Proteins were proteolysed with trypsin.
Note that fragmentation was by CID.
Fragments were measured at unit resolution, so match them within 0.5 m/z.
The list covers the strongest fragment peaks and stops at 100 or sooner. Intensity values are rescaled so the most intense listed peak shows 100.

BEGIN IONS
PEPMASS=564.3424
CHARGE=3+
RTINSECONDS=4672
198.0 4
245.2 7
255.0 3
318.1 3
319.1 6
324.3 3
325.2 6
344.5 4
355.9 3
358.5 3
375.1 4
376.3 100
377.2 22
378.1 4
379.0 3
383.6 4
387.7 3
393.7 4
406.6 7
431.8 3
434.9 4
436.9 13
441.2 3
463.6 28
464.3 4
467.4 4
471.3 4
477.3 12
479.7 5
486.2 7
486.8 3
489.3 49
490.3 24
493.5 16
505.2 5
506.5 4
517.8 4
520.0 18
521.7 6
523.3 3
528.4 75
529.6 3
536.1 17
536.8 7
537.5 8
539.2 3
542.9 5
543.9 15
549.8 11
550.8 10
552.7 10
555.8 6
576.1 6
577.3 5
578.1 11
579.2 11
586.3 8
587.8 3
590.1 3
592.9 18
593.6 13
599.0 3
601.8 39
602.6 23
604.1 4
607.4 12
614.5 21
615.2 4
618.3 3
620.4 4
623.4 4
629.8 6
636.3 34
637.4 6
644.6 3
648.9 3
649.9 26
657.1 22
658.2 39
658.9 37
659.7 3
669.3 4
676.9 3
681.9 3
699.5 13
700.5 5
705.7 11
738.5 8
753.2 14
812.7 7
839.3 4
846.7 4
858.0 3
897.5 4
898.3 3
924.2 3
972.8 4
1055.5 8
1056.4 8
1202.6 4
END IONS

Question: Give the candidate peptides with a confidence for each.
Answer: (tmt)-EVLQLNEFLK(tmt) (almost certain)

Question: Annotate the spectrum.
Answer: {"376.3": "y1", "489.3": "y2", "636.3": "y3", "699.5": "b4", "463.6": "b6(2+)", "1055.5": "b7", "528.4": "b7(2+)", "1202.6": "b8", "601.8": "b8(2+)", "658.2": "b9(2+)", "592.9": "b8-18(2+)", "377.2": "y1 13C", "637.4": "y3 13C", "700.5": "b4 13C"}

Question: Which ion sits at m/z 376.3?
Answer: That's y1 at m/z 376.3, in other words the last residue (K), charge 1+.

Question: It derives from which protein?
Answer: Centrosomal protein of 85 kDa-like (CEP85L, Q5SZL2), residues 454 to 463.

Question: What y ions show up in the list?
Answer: y1, y2 and y3.